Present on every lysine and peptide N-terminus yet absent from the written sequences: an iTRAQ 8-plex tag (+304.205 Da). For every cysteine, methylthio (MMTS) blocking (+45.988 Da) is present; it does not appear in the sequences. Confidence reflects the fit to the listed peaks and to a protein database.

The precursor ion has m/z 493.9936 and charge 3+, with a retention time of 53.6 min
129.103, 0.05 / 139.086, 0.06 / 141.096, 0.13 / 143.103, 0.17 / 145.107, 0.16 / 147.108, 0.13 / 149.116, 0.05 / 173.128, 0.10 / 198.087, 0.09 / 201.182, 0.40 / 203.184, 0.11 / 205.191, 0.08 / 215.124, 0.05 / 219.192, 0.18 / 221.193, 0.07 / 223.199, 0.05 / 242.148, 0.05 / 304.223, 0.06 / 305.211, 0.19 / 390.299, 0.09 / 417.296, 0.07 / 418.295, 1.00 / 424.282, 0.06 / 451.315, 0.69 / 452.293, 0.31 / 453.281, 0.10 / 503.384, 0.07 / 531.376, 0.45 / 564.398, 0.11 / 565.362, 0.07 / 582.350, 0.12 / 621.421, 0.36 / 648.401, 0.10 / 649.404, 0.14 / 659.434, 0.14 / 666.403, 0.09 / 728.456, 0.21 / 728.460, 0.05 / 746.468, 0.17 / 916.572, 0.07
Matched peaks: y1 +K = 451.315, y2 +L = 564.398, y3 +G = 621.421, b1 +L = 418.295, b2 +L = 531.376, b3 +Q = 659.434, b4 +S = 746.468, b6 +LG = 916.572, b4-H2O = 728.460, a1 = 390.299, a2 = 503.384, int LQ = 242.148, tag ion = 305.211
Sequence: LLQSLGLK (prob. 99%)
Chemical formula: C54[13C]14H122N16[15N]2O17
Calculated mass: 1478.9646 Da
Mass error: -3.8 ppm
Backbone bonds with an ion: 7 of 7
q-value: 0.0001
Protein's organism: Homo sapiens
Measured neutral mass: 1478.959 Da

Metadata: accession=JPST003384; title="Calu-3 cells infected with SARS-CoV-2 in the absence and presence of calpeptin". Organism of origin: Homo sapiens. Sample details: strain: Calu-3; material: cells. The protease used was trypsin. Instrument = TripleTOF 5600.